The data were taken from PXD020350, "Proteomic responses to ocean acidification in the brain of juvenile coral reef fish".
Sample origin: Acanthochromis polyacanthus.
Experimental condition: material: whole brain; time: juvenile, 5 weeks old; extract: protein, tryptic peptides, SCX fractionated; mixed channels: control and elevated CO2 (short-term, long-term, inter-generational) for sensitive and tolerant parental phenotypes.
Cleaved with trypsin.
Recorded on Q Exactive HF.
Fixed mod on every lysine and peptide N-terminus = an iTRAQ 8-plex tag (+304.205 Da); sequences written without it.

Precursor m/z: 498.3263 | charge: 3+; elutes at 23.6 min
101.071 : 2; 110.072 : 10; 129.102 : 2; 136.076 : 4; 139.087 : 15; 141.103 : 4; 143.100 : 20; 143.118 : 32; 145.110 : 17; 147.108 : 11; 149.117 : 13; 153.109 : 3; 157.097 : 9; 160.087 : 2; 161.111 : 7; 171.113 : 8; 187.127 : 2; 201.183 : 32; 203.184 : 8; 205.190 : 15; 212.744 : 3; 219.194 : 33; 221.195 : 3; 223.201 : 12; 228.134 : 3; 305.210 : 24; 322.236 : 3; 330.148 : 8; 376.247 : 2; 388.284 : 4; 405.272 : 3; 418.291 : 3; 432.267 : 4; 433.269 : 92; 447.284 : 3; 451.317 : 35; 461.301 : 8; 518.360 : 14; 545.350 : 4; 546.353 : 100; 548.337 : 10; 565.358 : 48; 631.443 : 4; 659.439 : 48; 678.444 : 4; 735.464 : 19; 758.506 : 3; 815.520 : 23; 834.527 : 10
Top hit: QLIVGINK
Match confidence: 99%
Modifications: only the fixed ones
Elemental formula: C54[13C]14H121N17[15N]2O17
Mass error: -1.8 ppm
Explained intensity: 66%
Backbone bonds with an ion: 7 of 7
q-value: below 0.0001
Measured neutral mass: 1491.957 Da
Assigned peaks:
y1: 451.317
y2: 565.358
y3: 678.444
y4: 735.464
y5: 834.527
b1: 433.269
b2: 546.353
b3: 659.439
b4: 758.506
b5: 815.520
y2-NH3: 548.337
a1: 405.272
a2: 518.360
a3: 631.443
int(VG-CO): 129.102
int(GI-CO): 143.118
int(VG): 157.097
int(GI): 171.113
int(IN): 228.134
immonium Q: 101.071
whole tag: 305.210